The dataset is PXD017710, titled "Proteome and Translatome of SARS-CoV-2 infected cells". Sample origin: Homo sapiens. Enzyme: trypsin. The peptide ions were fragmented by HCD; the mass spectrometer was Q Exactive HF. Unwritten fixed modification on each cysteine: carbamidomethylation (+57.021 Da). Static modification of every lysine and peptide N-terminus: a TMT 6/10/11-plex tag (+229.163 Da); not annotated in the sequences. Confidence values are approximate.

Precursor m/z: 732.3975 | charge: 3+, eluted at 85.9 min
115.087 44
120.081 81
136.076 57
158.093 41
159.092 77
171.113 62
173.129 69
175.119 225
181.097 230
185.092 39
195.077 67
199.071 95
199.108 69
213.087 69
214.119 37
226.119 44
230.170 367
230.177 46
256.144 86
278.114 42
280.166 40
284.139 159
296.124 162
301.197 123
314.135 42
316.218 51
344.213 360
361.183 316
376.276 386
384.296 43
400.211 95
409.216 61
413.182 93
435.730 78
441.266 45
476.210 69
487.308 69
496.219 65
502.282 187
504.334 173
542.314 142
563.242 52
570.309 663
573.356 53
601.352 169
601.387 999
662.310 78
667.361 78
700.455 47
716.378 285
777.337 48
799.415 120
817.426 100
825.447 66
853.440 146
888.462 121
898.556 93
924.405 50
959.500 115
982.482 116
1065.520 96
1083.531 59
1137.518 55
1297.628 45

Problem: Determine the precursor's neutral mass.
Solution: 2194.171 Da; that is (m/z − 1.00728) times 3.

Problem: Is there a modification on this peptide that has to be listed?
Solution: Modifications to report: none.

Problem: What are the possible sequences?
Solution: NPEPWETVDPTVPQK
Chance of being right: 0.99
Not ruled out: -

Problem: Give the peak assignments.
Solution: 601.387: y3, 570.309: b3, 376.276: y1, 230.170: cleaved tag, 344.213: b1, 181.097: int(PT-H2O), 504.334: y2, 296.124: int(DPT-H2O), 284.139: int(PW), 853.440: b5, 542.314: a3, 301.197: y3²⁺, 982.482: b6, 1065.520: b7-H2O, 898.556: y6, 413.182: int(EPW), 256.144: int(PW-CO), 667.361: b4, 159.092: imm. W, 213.087: int(DP), 487.308: y2-NH3, 199.108: int(PT), 825.447: a5, 171.113: int(PT-CO), 1083.531: b7, 316.218: a1, 700.455: y4, 1297.628: b9, 441.266: b2, 226.119: int(PQ), 314.135: int(DPT), 185.092: int(DP-CO)

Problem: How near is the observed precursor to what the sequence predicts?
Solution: Calc. m/z 732.3965, error +1.4 ppm.

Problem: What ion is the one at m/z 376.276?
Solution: The ion y1 accounts for m/z 376.276: the last residue (K), charge 1+.